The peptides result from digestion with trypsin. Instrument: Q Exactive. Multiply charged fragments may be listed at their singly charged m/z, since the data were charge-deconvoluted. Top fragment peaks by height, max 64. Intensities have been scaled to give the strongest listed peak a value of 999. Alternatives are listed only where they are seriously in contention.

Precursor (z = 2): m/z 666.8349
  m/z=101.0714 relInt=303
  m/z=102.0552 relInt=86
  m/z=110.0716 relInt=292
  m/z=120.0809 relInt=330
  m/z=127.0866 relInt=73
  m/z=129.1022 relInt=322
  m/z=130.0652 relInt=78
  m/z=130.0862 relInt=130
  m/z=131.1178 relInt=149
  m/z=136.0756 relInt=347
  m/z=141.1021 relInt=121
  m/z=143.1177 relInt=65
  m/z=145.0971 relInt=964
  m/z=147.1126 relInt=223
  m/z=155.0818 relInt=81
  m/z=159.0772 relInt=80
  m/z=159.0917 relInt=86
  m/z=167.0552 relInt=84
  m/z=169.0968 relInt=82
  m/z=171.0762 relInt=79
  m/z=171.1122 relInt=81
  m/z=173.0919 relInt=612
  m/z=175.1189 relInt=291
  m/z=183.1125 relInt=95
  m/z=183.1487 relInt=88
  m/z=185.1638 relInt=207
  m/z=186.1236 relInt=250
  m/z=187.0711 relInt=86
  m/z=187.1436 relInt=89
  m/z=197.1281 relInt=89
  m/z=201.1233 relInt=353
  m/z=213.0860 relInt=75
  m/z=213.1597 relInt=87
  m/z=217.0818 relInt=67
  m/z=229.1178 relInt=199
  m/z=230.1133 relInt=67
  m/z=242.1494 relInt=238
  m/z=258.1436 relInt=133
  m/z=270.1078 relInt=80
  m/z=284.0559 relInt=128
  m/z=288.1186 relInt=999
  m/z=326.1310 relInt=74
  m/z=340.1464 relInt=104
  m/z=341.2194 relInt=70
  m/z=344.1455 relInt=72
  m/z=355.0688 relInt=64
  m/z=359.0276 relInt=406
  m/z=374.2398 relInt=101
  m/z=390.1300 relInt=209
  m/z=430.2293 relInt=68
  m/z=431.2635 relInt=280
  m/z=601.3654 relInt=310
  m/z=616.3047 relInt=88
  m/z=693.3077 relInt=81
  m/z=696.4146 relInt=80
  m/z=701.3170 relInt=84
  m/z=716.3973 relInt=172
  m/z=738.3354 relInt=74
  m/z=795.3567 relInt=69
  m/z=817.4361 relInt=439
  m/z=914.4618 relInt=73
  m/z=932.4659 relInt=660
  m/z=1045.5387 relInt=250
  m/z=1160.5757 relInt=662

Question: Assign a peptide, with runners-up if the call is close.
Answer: TADLDTDGLGGGLK
ID confidence: 99%
Could also be: nothing close

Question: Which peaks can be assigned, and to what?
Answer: 129.10 -> y1-H2O | 130.09 -> y1-NH3 | 143.12 -> internal-GL-CO | 145.10 -> a2 | 147.11 -> y1 | 155.08 -> b2-H2O | 159.08 -> internal-AD-CO | 171.11 -> internal-GL | 173.09 -> b2 | 187.07 -> internal-AD | 201.12 -> internal-DL-CO | 217.08 -> internal-DT | 229.12 -> internal-DL | 270.11 -> b3-H2O | 288.12 -> b3 | 344.15 -> internal-DLD | 374.24 -> y4 | 431.26 -> y5 | 601.37 -> y7 | 616.30 -> y13++ | 716.40 -> y8 | 817.44 -> y9 | 914.46 -> y10-H2O | 932.47 -> y10 | 1160.58 -> y12

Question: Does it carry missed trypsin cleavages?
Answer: It has none.